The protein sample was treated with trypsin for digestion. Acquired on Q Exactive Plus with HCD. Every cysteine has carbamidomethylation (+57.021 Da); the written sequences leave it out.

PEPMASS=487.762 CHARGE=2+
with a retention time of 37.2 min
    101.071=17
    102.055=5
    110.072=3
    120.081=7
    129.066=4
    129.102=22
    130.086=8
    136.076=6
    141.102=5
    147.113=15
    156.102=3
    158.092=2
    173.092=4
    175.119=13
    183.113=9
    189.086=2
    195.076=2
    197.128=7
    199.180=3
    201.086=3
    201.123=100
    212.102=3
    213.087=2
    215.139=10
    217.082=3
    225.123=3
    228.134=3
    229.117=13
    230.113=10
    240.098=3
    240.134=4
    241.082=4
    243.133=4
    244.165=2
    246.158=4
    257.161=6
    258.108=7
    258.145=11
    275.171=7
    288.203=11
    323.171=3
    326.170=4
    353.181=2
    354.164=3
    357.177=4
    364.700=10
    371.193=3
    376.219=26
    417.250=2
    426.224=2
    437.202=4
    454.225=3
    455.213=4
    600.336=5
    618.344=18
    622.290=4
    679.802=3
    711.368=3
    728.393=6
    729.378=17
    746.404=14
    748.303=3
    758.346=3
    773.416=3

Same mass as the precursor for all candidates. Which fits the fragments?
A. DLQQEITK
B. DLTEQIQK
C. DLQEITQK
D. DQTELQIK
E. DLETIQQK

C = DLQEITQK. Looking at matched b and y ions, we get 5 for A, 4 for B, 7 for C, 1 for D and 4 for E.

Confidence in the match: very likely, 95%
Identified fragments: 147.113 is y1+ | 275.171 is y2+ | 376.219 is y3+ | 618.344 is y5+ | 746.404 is y6+ | 229.117 is b2+ | 357.177 is b3+ | 129.102 is y1-H2O+ | 130.086 is y1-NH3+ | 257.161 is y2-H2O+ | 258.145 is y2-NH3+ | 600.336 is y5-H2O+ | 728.393 is y6-H2O+ | 729.378 is y6-NH3+ | 364.700 is y6-H2O++ | 201.123 is a2+ | 197.128 is int. IT-H2O | 212.102 is int. TQ-H2O | 215.139 is int. IT | 225.123 is int. EI-H2O | 230.113 is int. TQ | 240.098 is int. QE-H2O | 243.133 is int. EI | 258.108 is int. QE | 353.181 is int. LQE-H2O | 371.193 is int. LQE | 101.071 is imm. Q | 102.055 is imm. E